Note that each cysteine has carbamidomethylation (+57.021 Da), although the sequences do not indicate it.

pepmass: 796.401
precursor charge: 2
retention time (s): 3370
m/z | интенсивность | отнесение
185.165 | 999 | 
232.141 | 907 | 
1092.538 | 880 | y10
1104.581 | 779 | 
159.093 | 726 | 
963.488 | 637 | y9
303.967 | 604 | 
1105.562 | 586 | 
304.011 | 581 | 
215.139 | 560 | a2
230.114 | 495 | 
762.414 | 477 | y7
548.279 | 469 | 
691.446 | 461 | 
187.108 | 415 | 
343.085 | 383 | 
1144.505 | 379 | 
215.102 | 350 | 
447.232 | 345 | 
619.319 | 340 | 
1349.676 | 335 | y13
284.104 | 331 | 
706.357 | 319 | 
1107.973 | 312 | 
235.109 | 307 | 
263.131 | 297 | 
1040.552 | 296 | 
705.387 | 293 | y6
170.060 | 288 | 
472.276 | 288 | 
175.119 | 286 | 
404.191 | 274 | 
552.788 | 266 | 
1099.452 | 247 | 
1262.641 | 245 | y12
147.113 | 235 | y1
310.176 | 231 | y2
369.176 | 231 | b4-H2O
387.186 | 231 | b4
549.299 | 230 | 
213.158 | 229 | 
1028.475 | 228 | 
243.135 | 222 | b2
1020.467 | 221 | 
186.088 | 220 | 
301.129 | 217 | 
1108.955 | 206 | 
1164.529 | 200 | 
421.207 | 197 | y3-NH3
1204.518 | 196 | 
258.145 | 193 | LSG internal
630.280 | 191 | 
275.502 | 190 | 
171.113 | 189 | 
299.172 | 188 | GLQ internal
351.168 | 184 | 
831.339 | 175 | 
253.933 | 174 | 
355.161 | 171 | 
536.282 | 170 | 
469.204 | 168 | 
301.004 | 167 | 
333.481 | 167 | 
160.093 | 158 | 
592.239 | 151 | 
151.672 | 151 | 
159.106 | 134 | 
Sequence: ELSGLESNGPGLQYK
Confidence: 0.99
Modified residues: none; Elemental formula: C69H110N18O25; Monoisotopic mass: 1590.7890 Da; Bonds covered: 9 of 14; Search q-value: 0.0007; Protein match: Neural cell adhesion molecule L1 (nrcama, A0A8M2BC02); Species: Danio rerio; Measured neutral mass: 1590.787 Da; Residues whose order the peaks leave open: E1-L2, S7-N8, P10-Q13

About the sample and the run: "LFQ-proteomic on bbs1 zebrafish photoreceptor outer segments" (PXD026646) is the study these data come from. Species of origin: Danio rerio. The sample: material: photoreceptor outer segments (retina); genotype: wild type sibling; time: adult, 5 months; extract: sucrose gradient enriched outer segments. The proteins underwent trypsin digestion. Acquired on Q Exactive HF with HCD.